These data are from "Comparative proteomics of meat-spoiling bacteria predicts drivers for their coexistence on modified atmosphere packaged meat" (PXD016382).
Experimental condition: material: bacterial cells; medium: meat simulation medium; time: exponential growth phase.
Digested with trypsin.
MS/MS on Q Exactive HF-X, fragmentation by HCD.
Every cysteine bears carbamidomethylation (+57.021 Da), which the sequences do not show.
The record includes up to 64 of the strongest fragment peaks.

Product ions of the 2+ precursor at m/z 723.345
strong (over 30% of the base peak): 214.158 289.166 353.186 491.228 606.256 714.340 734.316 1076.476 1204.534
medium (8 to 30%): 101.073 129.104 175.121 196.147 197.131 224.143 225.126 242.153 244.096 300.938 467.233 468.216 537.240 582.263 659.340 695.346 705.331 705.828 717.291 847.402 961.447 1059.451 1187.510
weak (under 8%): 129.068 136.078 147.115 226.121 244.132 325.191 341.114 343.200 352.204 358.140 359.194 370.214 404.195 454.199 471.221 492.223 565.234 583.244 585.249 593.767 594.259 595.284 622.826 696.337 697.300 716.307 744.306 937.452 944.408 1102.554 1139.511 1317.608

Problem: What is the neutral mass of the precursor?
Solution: 1444.675 Da, the result of (m/z minus 1.00728) times 2.

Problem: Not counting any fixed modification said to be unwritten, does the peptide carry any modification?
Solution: No, there is none to report.

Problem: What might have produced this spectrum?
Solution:
1) QLQDNLQDSDNR: 99%

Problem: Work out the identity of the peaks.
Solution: 175.121 -> y1 | 289.166 -> y2 | 404.195 -> y3 | 491.228 -> y4 | 606.256 -> y5 | 734.316 -> y6 | 847.402 -> y7 | 961.447 -> y8 | 1076.476 -> y9 | 1204.534 -> y10 | 242.153 -> b2 | 370.214 -> b3 | 716.307 -> y6-H2O | 717.291 -> y6-NH3 | 1059.451 -> y9-NH3 | 1187.510 -> y10-NH3 | 593.767 -> y10-H2O 2+ | 594.259 -> y10-NH3 2+ | 224.143 -> b2-H2O | 225.126 -> b2-NH3 | 352.204 -> b3-H2O | 353.186 -> b3-NH3 | 467.233 -> b4-H2O | 468.216 -> b4-NH3 | 582.263 -> b5-NH3 | 695.346 -> b6-NH3 | 937.452 -> b8-H2O | 1139.511 -> b10-H2O | 101.073 -> a1 | 214.158 -> a2 | 714.340 -> precursor-H2O 2+ | 244.096 -> int QD | 358.140 -> int QDN